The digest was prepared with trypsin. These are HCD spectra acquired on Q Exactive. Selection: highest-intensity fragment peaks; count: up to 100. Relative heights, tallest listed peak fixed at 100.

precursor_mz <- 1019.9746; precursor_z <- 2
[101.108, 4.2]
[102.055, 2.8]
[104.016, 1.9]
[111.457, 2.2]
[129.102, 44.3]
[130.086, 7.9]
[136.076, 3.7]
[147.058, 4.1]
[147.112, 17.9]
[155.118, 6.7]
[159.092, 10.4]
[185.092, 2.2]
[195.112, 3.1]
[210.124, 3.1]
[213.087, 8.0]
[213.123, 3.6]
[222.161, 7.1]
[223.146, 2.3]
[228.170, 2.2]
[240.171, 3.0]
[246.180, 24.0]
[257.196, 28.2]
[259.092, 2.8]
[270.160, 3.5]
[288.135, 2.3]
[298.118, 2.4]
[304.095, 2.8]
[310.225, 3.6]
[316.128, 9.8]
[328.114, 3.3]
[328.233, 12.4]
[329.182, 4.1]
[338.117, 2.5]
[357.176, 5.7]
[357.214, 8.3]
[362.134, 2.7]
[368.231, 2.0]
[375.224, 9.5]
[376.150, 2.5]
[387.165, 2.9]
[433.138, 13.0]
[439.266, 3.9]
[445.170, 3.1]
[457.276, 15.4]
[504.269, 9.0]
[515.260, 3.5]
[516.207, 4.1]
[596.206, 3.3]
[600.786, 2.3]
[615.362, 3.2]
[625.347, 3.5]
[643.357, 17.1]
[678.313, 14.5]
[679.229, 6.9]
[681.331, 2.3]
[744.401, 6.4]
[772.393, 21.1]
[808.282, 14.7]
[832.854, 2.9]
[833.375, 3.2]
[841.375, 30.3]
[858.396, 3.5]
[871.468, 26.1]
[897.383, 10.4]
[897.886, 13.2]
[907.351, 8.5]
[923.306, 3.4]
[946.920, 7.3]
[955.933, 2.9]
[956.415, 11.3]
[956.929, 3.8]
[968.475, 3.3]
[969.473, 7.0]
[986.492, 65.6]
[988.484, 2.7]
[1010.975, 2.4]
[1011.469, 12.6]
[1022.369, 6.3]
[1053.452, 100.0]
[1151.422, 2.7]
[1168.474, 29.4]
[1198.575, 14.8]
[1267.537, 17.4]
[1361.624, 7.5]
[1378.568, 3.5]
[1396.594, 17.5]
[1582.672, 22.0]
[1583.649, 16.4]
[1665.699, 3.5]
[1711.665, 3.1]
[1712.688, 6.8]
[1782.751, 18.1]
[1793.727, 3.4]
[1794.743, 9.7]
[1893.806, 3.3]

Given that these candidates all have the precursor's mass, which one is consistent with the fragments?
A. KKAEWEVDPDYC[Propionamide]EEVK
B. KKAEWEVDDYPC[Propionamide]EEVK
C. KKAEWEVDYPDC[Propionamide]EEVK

Choice A, KKAEWEVDPDYC[Propionamide]EEVK. Ion types: b and y; matched: 27 for A, 24 for B and 24 for C.

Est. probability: 90%
Peak identities:
- 101.11: a1+
- 102.06: imm E
- 129.10: y1-H2O+
- 130.09: y1-NH3+
- 136.08: imm Y
- 147.11: y1+
- 159.09: imm W
- 185.09: internal DP-CO
- 213.09: internal DP
- 228.17: y2-H2O+
- 240.17: b2-NH3+
- 246.18: y2+
- 257.20: b2+
- 259.09: internal EE
- 288.14: internal EW-CO
- 298.12: internal EW-H2O
- 304.10: internal C[Propionamide]E
- 310.23: b3-H2O+
- 316.13: internal EW
- 328.11: internal DPD
- 328.23: b3+
- 329.18: internal KAE
- 338.12: internal YC[Propionamide]
- 357.21: y3-H2O+
- 375.22: y3+
- 376.15: internal PDY
- 387.17: internal AEW
- 433.14: internal C[Propionamide]EE
- 439.27: b4-H2O+
- 445.17: internal EWE
- 457.28: b4+
- 504.27: y4+
- 515.26: internal KAEW
- 516.21: internal AEWE
- 615.36: a5+
- 625.35: b5-H2O+
- 643.36: b5+
- 678.31: y5+
- 681.33: b11++
- 744.40: a6+
- 772.39: b6+
- 808.28: internal PDYC[Propionamide]EE
- 832.85: b13++
- 841.38: y6+
- 871.47: b7+
- 897.38: b14++
- 897.89: b14++ M+1
- 946.92: b15++
- 955.93: y15++
- 956.42: y7+
- 968.48: b8-H2O+
- 969.47: b8-NH3+
- 986.49: b8+
- 1010.98: prec-H2O++
- 1011.47: prec-NH3++
- 1053.45: y8+
- 1168.47: y9+
- 1198.58: b10+
- 1267.54: y10+
- 1361.62: b11+
- 1378.57: y11-H2O+
- 1396.59: y11+
- 1582.67: y12+
- 1782.75: y14+
- 1893.81: y15-NH3+